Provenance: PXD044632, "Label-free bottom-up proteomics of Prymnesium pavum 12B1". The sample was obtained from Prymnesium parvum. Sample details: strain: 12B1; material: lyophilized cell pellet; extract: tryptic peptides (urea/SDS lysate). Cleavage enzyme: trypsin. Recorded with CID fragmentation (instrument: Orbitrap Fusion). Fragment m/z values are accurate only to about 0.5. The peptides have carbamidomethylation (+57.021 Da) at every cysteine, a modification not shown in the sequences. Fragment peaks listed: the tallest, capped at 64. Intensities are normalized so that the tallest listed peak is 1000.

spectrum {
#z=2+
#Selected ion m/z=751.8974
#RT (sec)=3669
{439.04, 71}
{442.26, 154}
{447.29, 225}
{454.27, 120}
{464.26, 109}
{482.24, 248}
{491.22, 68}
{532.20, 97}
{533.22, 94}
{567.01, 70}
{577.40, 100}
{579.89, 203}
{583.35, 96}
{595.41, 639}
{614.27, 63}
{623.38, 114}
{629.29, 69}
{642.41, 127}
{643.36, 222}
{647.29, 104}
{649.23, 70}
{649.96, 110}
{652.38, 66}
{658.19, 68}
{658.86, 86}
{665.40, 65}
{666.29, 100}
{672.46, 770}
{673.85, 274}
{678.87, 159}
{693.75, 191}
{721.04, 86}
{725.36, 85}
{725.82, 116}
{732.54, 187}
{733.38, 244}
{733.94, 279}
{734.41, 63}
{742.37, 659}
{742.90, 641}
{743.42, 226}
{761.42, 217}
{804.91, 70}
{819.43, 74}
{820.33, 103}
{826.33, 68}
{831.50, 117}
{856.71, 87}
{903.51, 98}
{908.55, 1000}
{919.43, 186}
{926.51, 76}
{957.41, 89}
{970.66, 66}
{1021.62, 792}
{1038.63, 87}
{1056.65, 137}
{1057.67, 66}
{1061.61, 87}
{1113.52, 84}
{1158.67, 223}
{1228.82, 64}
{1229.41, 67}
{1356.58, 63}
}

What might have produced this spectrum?
GVTSHIFNTVGSGVK - 0.99

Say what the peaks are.
  447.29 y5
  454.27 a5
  464.26 b5-H2O
  482.24 b5
  577.40 b6-H2O
  579.89 y11(2+)
  595.41 b6
  623.38 y12(2+)
  647.29 y7
  673.85 y13(2+)
  678.87 b14(2+)
  742.37 b7
  742.90 p-H2O(2+)
  761.42 y8
  908.55 y9
  957.41 b9
  1021.62 y10
  1038.63 b10-H2O
  1056.65 b10
  1057.67 b10 iso1
  1113.52 b11
  1158.67 y11

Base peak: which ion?
Peak at m/z 908.55, assigned y9: the last 9 residues (FNTVGSGVK), charge 1+.

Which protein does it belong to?
Protochlorophyllide reductase (AB1Y20_001813, A0AB34KCA2), residues 178 to 192.

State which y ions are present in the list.
y5, y7, y8, y9, y10, y11, y12 and y13.

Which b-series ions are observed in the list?
b5, b6, b7, b9, b10, b11 and b14.